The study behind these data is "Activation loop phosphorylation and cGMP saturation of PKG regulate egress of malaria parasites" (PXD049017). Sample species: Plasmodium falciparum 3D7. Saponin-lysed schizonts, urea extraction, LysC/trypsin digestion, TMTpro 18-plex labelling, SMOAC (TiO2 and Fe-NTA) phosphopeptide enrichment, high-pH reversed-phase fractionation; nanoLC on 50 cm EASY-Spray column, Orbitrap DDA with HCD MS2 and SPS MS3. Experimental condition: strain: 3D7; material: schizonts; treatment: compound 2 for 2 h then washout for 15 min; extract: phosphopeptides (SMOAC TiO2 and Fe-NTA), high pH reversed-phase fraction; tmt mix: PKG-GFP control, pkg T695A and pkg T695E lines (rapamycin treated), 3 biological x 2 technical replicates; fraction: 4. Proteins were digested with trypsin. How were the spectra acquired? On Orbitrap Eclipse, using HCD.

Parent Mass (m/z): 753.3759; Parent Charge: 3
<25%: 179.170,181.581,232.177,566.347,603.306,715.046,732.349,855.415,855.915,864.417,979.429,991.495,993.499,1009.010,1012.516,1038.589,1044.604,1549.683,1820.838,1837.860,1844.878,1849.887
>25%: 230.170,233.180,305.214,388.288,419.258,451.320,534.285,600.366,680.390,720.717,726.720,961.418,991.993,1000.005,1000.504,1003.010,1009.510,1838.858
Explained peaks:
y1 +K(+304.21): 451.320
y2 +D: 566.347
y3 +N: 680.390
y5(2+) +SK(+304.21): 600.366
b1 +(+304.21)-N: 419.258
b2 +D: 534.285
b3-H3PO4: 603.306
b4-H3PO4: 732.349
b6-H3PO4: 961.418
b10-H3PO4(2+): 855.415
precursor-H3PO4(3+): 720.717
intact tag: 305.214
b10-H3PO4(2+) 13C: 855.915
Possible identities:
* (+304.21)-NDS(+79.97)ENDSK(+304.21)NDK(+304.21): 0.98
Formula: C71[13C]21H152N19[15N]6O37P
Error: +0.6 ppm
Share of listed intensity explained: 44%
Cleavages seen: 6 of 10
Organism: Plasmodium falciparum
Observed mass: 2257.106 Da